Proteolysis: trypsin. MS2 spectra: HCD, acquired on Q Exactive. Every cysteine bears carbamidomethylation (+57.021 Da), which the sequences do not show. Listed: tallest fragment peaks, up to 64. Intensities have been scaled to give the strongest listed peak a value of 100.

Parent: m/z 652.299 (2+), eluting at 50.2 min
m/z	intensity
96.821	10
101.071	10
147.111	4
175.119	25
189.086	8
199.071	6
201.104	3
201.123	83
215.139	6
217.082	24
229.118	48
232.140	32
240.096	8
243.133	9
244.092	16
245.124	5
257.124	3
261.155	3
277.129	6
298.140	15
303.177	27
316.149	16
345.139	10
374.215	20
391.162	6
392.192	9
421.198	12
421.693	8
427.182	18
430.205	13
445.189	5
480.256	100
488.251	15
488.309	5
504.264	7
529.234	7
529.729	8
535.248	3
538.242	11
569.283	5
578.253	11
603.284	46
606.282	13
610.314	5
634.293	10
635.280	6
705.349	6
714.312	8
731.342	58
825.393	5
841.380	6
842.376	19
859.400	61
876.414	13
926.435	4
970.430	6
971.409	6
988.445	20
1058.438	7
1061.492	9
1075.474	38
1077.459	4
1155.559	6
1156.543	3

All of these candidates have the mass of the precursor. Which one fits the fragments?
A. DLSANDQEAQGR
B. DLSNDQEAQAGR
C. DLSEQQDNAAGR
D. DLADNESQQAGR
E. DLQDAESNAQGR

C fits best.

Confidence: 0.99
Interpreted peaks: 101.071 imm Q | 175.119 y1 | 189.086 internal SE-CO | 199.071 internal SE-H2O | 201.123 a2 | 217.082 internal SE | 229.118 b2 | 232.140 y2 | 244.092 internal QD | 257.124 internal QQ | 298.140 b3-H2O | 303.177 y3 | 316.149 b3 | 345.139 internal SEQ | 374.215 y4 | 421.198 y8-H2O++ | 421.693 y8-NH3++ | 427.182 b4-H2O | 430.205 y8++ | 445.189 b4 | 529.234 y10-H2O++ | 529.729 y10-NH3++ | 538.242 y10++ | 603.284 y6 | 714.312 y7-NH3 | 731.342 y7 | 842.376 y8-NH3 | 859.400 y8 | 970.430 y9-H2O | 971.409 y9-NH3 | 988.445 y9 | 1075.474 y10